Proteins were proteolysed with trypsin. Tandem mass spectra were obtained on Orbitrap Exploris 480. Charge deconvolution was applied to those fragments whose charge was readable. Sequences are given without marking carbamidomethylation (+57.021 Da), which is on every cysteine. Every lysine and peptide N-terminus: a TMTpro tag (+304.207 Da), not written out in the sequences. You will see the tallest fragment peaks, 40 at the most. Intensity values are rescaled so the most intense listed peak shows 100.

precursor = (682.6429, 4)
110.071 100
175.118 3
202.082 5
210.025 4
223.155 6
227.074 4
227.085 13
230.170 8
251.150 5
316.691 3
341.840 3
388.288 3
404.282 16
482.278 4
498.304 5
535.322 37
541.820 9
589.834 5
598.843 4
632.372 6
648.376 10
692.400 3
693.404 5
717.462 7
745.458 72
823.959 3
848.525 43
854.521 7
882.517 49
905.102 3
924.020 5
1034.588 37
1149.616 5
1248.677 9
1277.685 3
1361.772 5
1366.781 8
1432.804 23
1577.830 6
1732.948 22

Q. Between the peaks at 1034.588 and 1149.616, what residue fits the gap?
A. The residue mass of aspartate (D) is 115.027, which matches the gap of 115.028.

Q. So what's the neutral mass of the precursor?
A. 2726.542 Da = 4 × (m/z − 1.00728).

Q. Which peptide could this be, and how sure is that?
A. VMPIHISNVALVDAN[+0.9840]GKPSR 99%

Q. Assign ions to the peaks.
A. 110.071 -> immonium H, 175.118 -> y1, 202.082 -> int. SN, 223.155 -> int. IH-CO, 251.150 -> int. IH, 404.282 -> b1, 482.278 -> y6++, 498.304 -> b6++, 535.322 -> b2, 541.820 -> b7++, 589.834 -> b8-H2O++, 598.843 -> b8++, 632.372 -> b3, 648.376 -> b9++, 717.462 -> a4, 745.458 -> b4, 848.525 -> y5, 854.521 -> a5, 882.517 -> b5, 1034.588 -> y7, 1149.616 -> y8, 1248.677 -> y9, 1361.772 -> y10, 1366.781 -> b10, 1432.804 -> y11, 1732.948 -> y14

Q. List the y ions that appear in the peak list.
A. y1, y5, y6, y7, y8, y9, y10, y11 and y14.

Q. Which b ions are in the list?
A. b1, b2, b3, b4, b5, b6, b7, b8, b9 and b10.

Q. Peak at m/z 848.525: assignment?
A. It is y5 at m/z 848.525: the last 5 residues (GKPSR), charge 1+.

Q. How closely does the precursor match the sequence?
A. The error is +1.0 ppm relative to the theoretical m/z of 682.6422.